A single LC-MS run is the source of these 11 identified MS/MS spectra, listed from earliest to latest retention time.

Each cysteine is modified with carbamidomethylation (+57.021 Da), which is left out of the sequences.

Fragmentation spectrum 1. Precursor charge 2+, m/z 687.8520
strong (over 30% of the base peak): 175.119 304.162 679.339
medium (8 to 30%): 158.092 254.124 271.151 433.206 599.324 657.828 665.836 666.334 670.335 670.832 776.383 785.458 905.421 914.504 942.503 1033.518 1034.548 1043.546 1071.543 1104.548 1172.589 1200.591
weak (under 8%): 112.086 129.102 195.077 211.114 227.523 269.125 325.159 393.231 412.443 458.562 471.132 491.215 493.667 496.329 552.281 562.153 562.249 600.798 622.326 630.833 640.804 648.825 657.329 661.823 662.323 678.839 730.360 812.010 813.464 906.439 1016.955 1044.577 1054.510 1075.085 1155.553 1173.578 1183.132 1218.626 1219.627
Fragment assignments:
175.119 y1 +R
304.162 y2 +E
433.206 y3 +E
562.249 y4 +E
776.383 y6 +TL
905.421 y7 +E
1033.518 y8 +K
1104.548 y9 +A
630.833 y10(2+) +R
271.151 b2 +NR
599.324 b5 +AKE
813.464 b7 +TL
942.503 b8 +E
1071.543 b9 +E
1200.591 b10 +E
600.798 b10(2+)
158.092 y1-NH3
657.329 y5-H2O
622.326 y10-NH3(2+)
254.124 b2-NH3
325.159 b3-NH3
1054.510 b9-NH3
914.504 a8
1043.546 a9
1172.589 a10
678.839 prec-H2O(2+)
679.339 prec-NH3(2+)
112.086 Imm-R-NH3
Assignment: NRAKETLEEER
Chance of being right: 99%

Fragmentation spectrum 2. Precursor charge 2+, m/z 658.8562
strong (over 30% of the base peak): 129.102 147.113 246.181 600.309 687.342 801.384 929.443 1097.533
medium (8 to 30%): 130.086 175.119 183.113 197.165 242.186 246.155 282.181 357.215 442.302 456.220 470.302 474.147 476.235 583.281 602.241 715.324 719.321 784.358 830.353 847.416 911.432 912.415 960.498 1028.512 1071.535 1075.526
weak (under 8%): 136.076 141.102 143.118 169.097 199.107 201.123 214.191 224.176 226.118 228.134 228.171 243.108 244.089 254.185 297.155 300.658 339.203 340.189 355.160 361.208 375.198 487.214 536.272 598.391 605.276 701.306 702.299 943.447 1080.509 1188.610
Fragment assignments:
147.113 y1 +K
246.181 y2 +V
361.208 y3 +D
476.235 y4 +D
605.276 y5 +E
719.321 y6 +N
847.416 y7 +K
960.498 y8 +I
1075.526 y9 +D
1188.610 y10 +L
242.186 b2 +KL
357.215 b3 +D
470.302 b4 +I
598.391 b5 +K
1071.535 b9
536.272 b9(2+)
129.102 y1-H2O
130.086 y1-NH3
228.171 y2-H2O
701.306 y6-H2O
702.299 y6-NH3
224.176 b2-H2O
339.203 b3-H2O
340.189 b3-NH3
214.191 a2
442.302 a4
474.147 internal-NEDD
487.214 internal-KNED
Assignment: KLDIKNEDDVK
Chance of being right: 99%

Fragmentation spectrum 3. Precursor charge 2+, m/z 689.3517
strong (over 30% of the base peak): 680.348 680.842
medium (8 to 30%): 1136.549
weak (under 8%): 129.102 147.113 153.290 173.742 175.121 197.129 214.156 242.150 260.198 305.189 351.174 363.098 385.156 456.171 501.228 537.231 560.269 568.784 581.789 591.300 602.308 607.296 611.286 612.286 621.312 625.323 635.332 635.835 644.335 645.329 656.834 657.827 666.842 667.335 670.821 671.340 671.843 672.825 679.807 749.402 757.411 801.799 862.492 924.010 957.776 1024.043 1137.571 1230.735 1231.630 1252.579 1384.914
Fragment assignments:
147.113 y1 +K
260.198 y2 +L
621.312 y5 +CSN
749.402 y6 +K
862.492 y7 +L
1136.549 y9 +CN
568.784 y9(2+)
625.323 y10(2+) +I
242.150 b2 +QI
757.411 b6
129.102 y1-H2O
560.269 y9-NH3(2+)
1231.630 y10-H2O
385.156 b3-NH3
611.286 b5-H2O
612.286 b5-NH3
607.296 b10-H2O(2+)
214.156 a2
680.348 prec-H2O(2+)
680.842 prec-NH3(2+)
Assignment: QICNLKCSNLK
Chance of being right: 99%

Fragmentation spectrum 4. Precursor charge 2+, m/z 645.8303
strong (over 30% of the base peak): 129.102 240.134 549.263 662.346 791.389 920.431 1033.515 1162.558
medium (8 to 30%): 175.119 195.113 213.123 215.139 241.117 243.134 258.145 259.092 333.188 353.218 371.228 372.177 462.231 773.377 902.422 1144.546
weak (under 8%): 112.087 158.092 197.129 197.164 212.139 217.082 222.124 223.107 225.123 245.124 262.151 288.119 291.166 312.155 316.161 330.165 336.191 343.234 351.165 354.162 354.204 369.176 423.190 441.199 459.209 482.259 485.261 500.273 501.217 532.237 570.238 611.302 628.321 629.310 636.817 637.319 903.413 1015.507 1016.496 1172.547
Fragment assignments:
175.119 y1 +R
262.151 y2 +S
333.188 y3 +A
462.231 y4 +E
549.263 y5 +S
662.346 y6 +L
791.389 y7 +E
920.431 y8 +E
1033.515 y9 +I
1162.558 y10 +E
258.145 b2 +KE
371.228 b3 +I
500.273 b4 +E
629.310 b5 +E
158.092 y1-NH3
245.124 y2-NH3
316.161 y3-NH3
532.237 y5-NH3
773.377 y7-H2O
902.422 y8-H2O
903.413 y8-NH3
1015.507 y9-H2O
1016.496 y9-NH3
1144.546 y10-H2O
240.134 b2-H2O
241.117 b2-NH3
353.218 b3-H2O
354.204 b3-NH3
482.259 b4-H2O
611.302 b5-H2O
343.234 a3
637.319 prec-NH3(2+)
215.139 internal-EI-CO
217.082 internal-SE
225.123 internal-EI-H2O
243.134 internal-EI
259.092 internal-EE
288.119 internal-SEA
312.155 internal-ELS-H2O
330.165 internal-ELS
372.177 internal-EIE
459.209 internal-EELS
485.261 internal-IEEL
501.217 internal-EIEE
112.087 Imm-R-NH3
Assignment: KEIEELSEASR
Chance of being right: 99%

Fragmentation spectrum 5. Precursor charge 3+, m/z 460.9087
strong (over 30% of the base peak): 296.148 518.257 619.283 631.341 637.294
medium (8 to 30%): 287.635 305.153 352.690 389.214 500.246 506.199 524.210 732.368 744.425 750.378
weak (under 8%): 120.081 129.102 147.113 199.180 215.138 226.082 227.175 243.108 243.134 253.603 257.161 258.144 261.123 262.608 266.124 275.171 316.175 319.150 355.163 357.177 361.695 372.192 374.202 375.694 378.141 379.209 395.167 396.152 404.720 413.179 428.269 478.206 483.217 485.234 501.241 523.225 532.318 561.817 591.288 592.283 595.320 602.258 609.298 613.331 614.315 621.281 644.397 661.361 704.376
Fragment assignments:
147.113 y1 +K
275.171 y2 +Q
389.214 y3 +N
518.257 y4 +E
631.341 y5 +L
316.175 y5(2+)
744.425 y6 +I
561.817 y9(2+) +HQI
396.152 b3 +EEH
524.210 b4 +Q
262.608 b4(2+)
637.294 b5 +I
319.150 b5(2+)
750.378 b6 +I
375.694 b6(2+)
129.102 y1-H2O
257.161 y2-H2O
258.144 y2-NH3
372.192 y3-NH3
500.246 y4-H2O
613.331 y5-H2O
614.315 y5-NH3
378.141 b3-H2O
506.199 b4-H2O
253.603 b4-H2O(2+)
619.283 b5-H2O
732.368 b6-H2O
609.298 b10-NH3(2+)
199.180 internal-II-CO
215.138 internal-LE-CO
227.175 internal-II
243.108 internal-NQ
243.134 internal-LE
266.124 internal-HQ
357.177 internal-LEN
379.209 internal-HQI
395.167 internal-EHQ
485.234 internal-LENQ
Assignment: EEHQIILENQK
Chance of being right: 99%

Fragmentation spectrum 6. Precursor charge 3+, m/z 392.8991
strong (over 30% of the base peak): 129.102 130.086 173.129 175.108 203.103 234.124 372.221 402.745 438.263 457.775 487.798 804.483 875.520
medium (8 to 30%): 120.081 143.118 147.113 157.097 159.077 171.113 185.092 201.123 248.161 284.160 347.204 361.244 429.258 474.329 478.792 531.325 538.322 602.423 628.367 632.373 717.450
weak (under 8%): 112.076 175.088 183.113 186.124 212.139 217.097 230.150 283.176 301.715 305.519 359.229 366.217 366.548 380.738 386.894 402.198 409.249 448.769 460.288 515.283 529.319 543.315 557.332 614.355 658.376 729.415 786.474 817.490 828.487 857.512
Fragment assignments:
147.113 y1 +K
248.161 y2 +T
361.244 y3 +L
474.329 y4 +L
602.423 y5 +K
301.715 y5(2+)
717.450 y6 +D
359.229 y6(2+)
804.483 y7 +S
402.745 y7(2+)
875.520 y8 +A
438.263 y8(2+)
487.798 y9(2+) +V
538.322 y10(2+) +T
203.103 b2 +TT
129.102 y1-H2O
130.086 y1-NH3
230.150 y2-H2O
786.474 y7-H2O
857.512 y8-H2O
429.258 y8-H2O(2+)
478.792 y9-H2O(2+)
529.319 y10-H2O(2+)
185.092 b2-H2O
284.160 b3-H2O
175.108 a2
386.894 prec-H2O(3+)
143.118 internal-VA-CO
159.077 internal-AS
171.113 internal-VA
173.129 internal-TV-CO
183.113 internal-TV-H2O
201.123 internal-TV
402.198 internal-ASDK
Assignment: TTVASDKLLTK
Chance of being right: 99%
Likely interfering peptide: NFPGKTALATR (3+, m/z 392.56): y3 347.204, y4 460.288, y5 531.325, y6 632.373, y8 817.490

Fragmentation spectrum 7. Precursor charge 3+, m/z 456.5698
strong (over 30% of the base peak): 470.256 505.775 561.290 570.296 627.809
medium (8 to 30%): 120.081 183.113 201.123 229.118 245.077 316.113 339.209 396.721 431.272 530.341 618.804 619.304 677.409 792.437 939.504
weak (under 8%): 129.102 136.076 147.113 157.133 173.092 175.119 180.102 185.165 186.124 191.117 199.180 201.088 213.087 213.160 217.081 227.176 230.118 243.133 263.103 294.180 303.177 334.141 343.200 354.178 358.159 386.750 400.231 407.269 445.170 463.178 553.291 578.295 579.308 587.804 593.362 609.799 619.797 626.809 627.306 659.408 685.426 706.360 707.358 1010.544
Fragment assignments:
175.119 y1 +R
303.177 y2 +Q
431.272 y3 +K
530.341 y4 +V
677.409 y5 +F
339.209 y5(2+)
792.437 y6 +D
396.721 y6(2+)
939.504 y7 +F
470.256 y7(2+)
1010.544 y8 +A
505.775 y8(2+)
570.296 y9(2+) +E
627.809 y10(2+) +D
229.118 b2 +LD
358.159 b3 +E
561.290 y9-H2O(2+)
618.804 y10-H2O(2+)
201.123 a2
173.092 internal-EA-CO
201.088 internal-EA
217.081 internal-DE-CO
245.077 internal-DE
263.103 internal-FD
316.113 internal-DEA
334.141 internal-AFD
120.081 Imm-F
619.304 y10-H2O(2+)+i
Assignment: LDEAFDFVKQR
Chance of being right: 99%

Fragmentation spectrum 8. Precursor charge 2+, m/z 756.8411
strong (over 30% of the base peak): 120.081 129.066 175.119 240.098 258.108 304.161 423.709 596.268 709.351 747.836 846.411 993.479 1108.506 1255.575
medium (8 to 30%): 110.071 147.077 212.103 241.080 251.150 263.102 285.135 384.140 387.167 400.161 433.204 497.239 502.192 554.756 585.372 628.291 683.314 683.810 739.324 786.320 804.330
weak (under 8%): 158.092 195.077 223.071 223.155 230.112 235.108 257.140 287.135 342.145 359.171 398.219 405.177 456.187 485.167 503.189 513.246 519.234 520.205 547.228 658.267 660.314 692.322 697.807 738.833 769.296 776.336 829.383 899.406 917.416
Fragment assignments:
175.119 y1 +R
304.161 y2 +E
433.204 y3 +E
596.268 y4 +Y
709.351 y5 +L
846.411 y6 +H
423.709 y6(2+)
993.479 y7 +F
497.239 y7(2+)
1108.506 y8 +D
554.756 y8(2+)
1255.575 y9 +F
628.291 y9(2+)
692.322 y10(2+) +Q
258.108 b2 +EQ
405.177 b3 +F
520.205 b4 +D
804.330 b6 +FH
917.416 b7 +L
158.092 y1-NH3
287.135 y2-NH3
829.383 y6-NH3
683.314 y10-H2O(2+)
683.810 y10-NH3(2+)
240.098 b2-H2O
241.080 b2-NH3
387.167 b3-H2O
502.192 b4-H2O
786.320 b6-H2O
899.406 b7-H2O
230.112 a2
776.336 a6
747.836 prec-H2O(2+)
223.155 internal-HL-CO
235.108 internal-FD-CO
251.150 internal-HL
257.140 internal-FH-CO
263.102 internal-FD
285.135 internal-FH
398.219 internal-FHL
400.161 internal-DFH
513.246 internal-DFHL
547.228 internal-FDFH
110.071 Imm-H
120.081 Imm-F
Assignment: EQFDFHLYEER
Chance of being right: 99%

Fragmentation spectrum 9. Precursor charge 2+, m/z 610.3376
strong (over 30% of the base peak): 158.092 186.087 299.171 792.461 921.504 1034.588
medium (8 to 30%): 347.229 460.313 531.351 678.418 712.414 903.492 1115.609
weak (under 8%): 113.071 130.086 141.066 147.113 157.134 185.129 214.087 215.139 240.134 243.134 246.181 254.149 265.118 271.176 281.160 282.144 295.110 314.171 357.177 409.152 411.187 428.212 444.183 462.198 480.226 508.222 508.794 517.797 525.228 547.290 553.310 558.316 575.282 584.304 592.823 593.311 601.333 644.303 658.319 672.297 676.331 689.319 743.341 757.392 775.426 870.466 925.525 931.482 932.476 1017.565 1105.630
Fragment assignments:
147.113 y1 +K
246.181 y2 +V
347.229 y3 +T
460.313 y4 +L
531.351 y5 +A
678.418 y6 +F
792.461 y7 +N
921.504 y8 +E
1034.588 y9 +I
517.797 y9(2+)
1105.630 y10 +A
186.087 b2 +NA
299.171 b3 +I
428.212 b4 +E
689.319 b6 +NF
130.086 y1-NH3
903.492 y8-H2O
1017.565 y9-NH3
508.794 y9-H2O(2+)
281.160 b3-H2O
282.144 b3-NH3
411.187 b4-NH3
525.228 b5-NH3
672.297 b6-NH3
743.341 b7-NH3
158.092 a2
271.176 a3
601.333 prec-H2O(2+)
157.134 internal-AI-CO
185.129 internal-AI
215.139 internal-LT
243.134 internal-IE
314.171 internal-AIE
357.177 internal-IEN
462.198 internal-ENFA
Assignment: NAIENFALTVK
Chance of being right: 99%

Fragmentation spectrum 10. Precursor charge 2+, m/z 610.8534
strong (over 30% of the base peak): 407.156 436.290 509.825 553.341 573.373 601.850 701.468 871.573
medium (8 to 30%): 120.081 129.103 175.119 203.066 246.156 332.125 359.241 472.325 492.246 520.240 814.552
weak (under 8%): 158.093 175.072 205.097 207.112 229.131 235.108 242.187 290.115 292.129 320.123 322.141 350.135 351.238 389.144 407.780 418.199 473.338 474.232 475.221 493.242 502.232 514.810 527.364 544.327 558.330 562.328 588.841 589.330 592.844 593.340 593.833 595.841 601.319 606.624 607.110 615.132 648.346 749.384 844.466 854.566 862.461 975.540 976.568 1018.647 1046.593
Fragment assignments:
175.119 y1 +R
246.156 y2 +A
359.241 y3 +L
472.325 y4 +L
573.373 y5 +T
701.468 y6 +K
351.238 y6(2+)
814.552 y7 +L
407.780 y7(2+)
871.573 y8 +G
436.290 y8(2+)
1018.647 y9 +F
509.825 y9(2+)
553.341 y10(2+) +S
203.066 b2 +DS
350.135 b3 +F
407.156 b4 +G
520.240 b5 +L
749.384 b7 +KT
862.461 b8 +L
1046.593 b10 +LA
158.093 y1-NH3
229.131 y2-NH3
332.125 b3-H2O
389.144 b4-H2O
502.232 b5-H2O
175.072 a2
322.141 a3
492.246 a5
601.850 prec-H2O(2+)
205.097 internal-FG
207.112 internal-SF-CO
235.108 internal-SF
242.187 internal-LK
292.129 internal-SFG
120.081 Imm-F
Assignment: DSFGLKTLLAR
Chance of being right: 99%

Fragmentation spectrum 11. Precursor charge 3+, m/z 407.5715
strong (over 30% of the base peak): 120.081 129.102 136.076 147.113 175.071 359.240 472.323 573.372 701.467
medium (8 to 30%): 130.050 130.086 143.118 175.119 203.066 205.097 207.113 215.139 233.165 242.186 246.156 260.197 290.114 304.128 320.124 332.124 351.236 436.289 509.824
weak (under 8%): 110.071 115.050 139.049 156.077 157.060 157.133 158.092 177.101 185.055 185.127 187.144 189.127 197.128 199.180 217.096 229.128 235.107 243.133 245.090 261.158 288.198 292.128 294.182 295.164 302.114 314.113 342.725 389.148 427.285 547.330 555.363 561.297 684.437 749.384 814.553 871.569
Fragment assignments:
175.119 y1 +R
246.156 y2 +A
359.240 y3 +L
472.323 y4 +L
573.372 y5 +T
701.467 y6 +K
351.236 y6(2+)
814.553 y7 +L
871.569 y8 +G
436.289 y8(2+)
509.824 y9(2+) +F
203.066 b2 +DS
749.384 b7
158.092 y1-NH3
229.128 y2-NH3
555.363 y5-H2O
684.437 y6-NH3
342.725 y6-NH3(2+)
427.285 y8-H2O(2+)
185.055 b2-H2O
332.124 b3-H2O
389.148 b4-H2O
175.071 a2
157.133 internal-LA-CO
177.101 internal-FG-CO
185.127 internal-LA
187.144 internal-TL-CO
197.128 internal-TL-H2O
205.097 internal-FG
207.113 internal-SF-CO
215.139 internal-TL
217.096 internal-SF-H2O
235.107 internal-SF
242.186 internal-LK
292.128 internal-SFG
120.081 Imm-F
Assignment: DSFGLKTLLAR
Chance of being right: 99%

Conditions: The fragmentation method was HCD. Origin: chemical peptide synthesis.